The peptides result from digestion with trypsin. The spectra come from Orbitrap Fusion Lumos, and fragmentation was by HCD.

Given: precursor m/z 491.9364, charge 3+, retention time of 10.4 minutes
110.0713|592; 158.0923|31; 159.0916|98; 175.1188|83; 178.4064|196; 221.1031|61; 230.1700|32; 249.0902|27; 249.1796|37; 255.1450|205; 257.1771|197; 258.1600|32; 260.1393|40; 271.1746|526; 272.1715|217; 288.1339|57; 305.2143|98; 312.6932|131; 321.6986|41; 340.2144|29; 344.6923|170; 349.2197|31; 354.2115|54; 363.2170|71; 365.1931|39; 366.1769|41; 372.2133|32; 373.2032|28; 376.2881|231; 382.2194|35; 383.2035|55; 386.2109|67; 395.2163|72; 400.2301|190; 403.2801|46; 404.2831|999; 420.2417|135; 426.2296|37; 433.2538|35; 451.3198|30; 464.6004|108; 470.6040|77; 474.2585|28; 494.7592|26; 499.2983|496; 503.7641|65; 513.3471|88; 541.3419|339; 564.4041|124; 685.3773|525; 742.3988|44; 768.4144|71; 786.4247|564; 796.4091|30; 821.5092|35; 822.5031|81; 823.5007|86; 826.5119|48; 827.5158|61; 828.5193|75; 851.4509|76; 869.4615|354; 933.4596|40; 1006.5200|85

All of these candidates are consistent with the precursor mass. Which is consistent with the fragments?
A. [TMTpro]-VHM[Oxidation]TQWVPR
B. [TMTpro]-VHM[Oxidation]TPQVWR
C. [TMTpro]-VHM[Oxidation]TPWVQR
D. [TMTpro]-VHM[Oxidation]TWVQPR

[TMTpro]-VHM[Oxidation]TWVQPR, choice D. Number of matched b and y ions: 10 for A, 9 for B, 9 for C and 12 for D.

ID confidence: 99%
Peaks accounted for: immonium H 110.0713; y1-NH3 158.0923; immonium W 159.0916; y1 175.1188; int. M[Oxidation]T 249.0902; y2-NH3 255.1450; int. TW-CO 260.1393; b2 2+ 271.1746; y2 272.1715; int. TW 288.1339; cleaved tag 305.2143; b3 2+ 344.6923; a1 376.2881; y3-H2O 382.2194; y3-NH3 383.2035; b4-H2O 2+ 386.2109; b4 2+ 395.2163; y3 400.2301; b1 404.2831; prec-CH4SO 3+ 470.6040; y4 499.2983; a2 513.3471; b2 541.3419; y5 685.3773; y6-H2O 768.4144; y6 786.4247; y7-CH4SO 869.4615; y7 933.4596; y8-CH4SO 1006.5200